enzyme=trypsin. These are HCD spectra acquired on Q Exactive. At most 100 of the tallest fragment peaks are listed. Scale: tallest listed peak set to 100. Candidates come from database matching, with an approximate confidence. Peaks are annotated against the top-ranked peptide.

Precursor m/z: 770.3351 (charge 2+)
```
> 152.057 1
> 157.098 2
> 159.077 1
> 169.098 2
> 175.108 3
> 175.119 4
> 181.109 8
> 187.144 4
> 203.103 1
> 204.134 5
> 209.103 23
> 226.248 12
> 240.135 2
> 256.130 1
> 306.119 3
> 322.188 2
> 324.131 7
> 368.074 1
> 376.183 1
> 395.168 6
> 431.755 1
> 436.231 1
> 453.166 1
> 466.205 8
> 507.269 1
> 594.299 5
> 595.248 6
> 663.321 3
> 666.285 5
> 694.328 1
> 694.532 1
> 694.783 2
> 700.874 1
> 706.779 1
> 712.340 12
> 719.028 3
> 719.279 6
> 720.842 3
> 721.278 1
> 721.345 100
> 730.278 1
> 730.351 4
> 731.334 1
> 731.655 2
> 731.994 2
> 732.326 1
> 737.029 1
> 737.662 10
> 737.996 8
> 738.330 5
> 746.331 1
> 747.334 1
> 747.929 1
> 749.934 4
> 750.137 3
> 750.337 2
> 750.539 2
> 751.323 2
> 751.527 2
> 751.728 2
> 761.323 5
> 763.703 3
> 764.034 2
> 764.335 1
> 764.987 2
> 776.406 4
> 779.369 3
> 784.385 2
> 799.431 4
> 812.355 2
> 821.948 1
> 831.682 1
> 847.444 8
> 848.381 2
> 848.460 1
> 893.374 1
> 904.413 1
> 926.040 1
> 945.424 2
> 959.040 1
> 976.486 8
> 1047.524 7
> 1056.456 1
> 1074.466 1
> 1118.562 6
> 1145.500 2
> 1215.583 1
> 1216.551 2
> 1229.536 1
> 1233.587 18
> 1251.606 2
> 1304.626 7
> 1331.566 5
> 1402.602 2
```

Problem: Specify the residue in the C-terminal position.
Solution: That is arginine (R).

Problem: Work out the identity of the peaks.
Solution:
y1 +R: 175.119
y2 +F: 322.188
y3 +N: 436.231
y4 +A: 507.269
y5 +S: 594.299
y8 +ALS(+79.97): 945.424
y9 +E: 1074.466
y10 +A: 1145.500
y12 +DA: 1331.566
y13 +A: 1402.602
b2 +HA: 209.103
b3 +D: 324.131
b4 +A: 395.168
b5 +A: 466.205
b6 +E: 595.248
b7 +A: 666.285
b8 +L: 779.369
y6-H3PO4: 663.321
y7-H3PO4: 776.406
y8-H3PO4: 847.444
y9-H3PO4: 976.486
y9-H2O: 1056.456
y10-H3PO4: 1047.524
y11-H3PO4: 1118.562
y12-H3PO4: 1233.587
y13-H3PO4: 1304.626
b3-H2O: 306.119
a2: 181.109
precursor-H3PO4^2+: 721.345
precursor-H2O^2+: 761.323
int SA: 159.077

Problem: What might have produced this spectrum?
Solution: HADAAEALS(+79.97)SANFR (95%)